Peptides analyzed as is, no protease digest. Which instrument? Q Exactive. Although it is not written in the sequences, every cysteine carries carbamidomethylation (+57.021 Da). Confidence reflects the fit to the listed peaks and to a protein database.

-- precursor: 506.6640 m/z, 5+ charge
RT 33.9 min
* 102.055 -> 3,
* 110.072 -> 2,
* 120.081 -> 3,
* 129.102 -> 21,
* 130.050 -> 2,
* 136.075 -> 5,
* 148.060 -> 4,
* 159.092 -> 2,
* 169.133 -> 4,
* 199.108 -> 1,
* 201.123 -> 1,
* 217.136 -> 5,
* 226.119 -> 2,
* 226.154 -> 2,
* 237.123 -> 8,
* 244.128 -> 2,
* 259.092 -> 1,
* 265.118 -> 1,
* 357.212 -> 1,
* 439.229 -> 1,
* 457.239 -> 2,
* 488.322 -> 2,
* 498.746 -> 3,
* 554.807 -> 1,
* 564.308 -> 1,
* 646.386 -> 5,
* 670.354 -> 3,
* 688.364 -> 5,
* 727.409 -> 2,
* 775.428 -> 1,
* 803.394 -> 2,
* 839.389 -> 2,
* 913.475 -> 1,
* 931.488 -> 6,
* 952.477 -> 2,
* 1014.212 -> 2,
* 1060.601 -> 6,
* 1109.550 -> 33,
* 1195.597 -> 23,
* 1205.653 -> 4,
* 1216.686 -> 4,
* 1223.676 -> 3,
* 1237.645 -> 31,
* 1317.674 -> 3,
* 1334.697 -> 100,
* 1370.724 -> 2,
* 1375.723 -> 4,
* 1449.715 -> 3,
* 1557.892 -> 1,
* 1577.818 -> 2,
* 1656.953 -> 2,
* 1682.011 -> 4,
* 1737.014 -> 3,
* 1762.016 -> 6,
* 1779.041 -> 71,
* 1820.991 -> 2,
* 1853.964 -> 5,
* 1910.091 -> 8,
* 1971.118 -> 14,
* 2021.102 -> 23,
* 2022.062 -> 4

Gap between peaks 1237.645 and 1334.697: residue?
The separation is 97.052, consistent with proline (P) at residue mass 97.053.

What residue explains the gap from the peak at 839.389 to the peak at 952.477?
The residue mass of leucine or isoleucine (L/I) is 113.084, which matches the gap of 113.088.

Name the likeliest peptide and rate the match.
- TYKDPAYLKDPKVCNIRYRE (confidence 99%)

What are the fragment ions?
102.055 immonium E; 130.050 y1-H2O; 136.075 immonium Y; 148.060 y1; 226.154 int(PK); 237.123 a2; 244.128 int(KD); 265.118 b2; 357.212 int(LKD); 564.308 y13³⁺; 688.364 b17³⁺; 839.389 b7; 952.477 b8; 1109.550 y8; 1195.597 b10; 1237.645 y9; 1317.674 y10-NH3; 1334.697 y10; 1449.715 y11; 1577.818 y12; 1853.964 y14; 2022.062 y16

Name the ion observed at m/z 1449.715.
Ion: y11. m/z: 1449.715. Corresponds to the last 11 residues (DPKVCNIRYRE), charge 1+.

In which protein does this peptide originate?
Small ribosomal subunit protein bS18m (MRPS18C, Q9Y3D5), residues 123 to 142.

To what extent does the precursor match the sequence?
The m/z should be 506.6642 in theory, so the error is -0.4 ppm.